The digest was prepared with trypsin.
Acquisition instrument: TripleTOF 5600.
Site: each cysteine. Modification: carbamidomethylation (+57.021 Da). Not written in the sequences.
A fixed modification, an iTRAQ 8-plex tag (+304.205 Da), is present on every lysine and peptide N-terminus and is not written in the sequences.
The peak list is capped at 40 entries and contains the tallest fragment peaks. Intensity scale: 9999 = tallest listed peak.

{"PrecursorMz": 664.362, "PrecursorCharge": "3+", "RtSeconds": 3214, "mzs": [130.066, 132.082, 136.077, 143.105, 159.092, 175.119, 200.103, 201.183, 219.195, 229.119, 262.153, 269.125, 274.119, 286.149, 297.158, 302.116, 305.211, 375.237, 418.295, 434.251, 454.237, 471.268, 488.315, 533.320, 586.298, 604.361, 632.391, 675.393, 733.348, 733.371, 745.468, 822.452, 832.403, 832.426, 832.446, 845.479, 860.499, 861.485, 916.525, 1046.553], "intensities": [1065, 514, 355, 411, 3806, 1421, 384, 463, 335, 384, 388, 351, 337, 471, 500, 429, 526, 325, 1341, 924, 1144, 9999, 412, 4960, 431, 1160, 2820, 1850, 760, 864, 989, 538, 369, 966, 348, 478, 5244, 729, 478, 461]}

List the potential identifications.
{"IDVIDWLVFDPAQR": "99%"}

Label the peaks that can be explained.
y(1) 175.119, y(4) 471.268, y(5) 586.298, y(6) 733.371, y(7) 832.426, b(1) 418.295, b(2) 533.320, b(3) 632.391, b(4) 745.468, b(5) 860.499, y(2)-NH3 286.149, y(4)-NH3 454.237, internal-AQ 200.103, internal-ID 229.119, imm W 159.092, tag ion 305.211

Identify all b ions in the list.
b1, b2, b3, b4 and b5.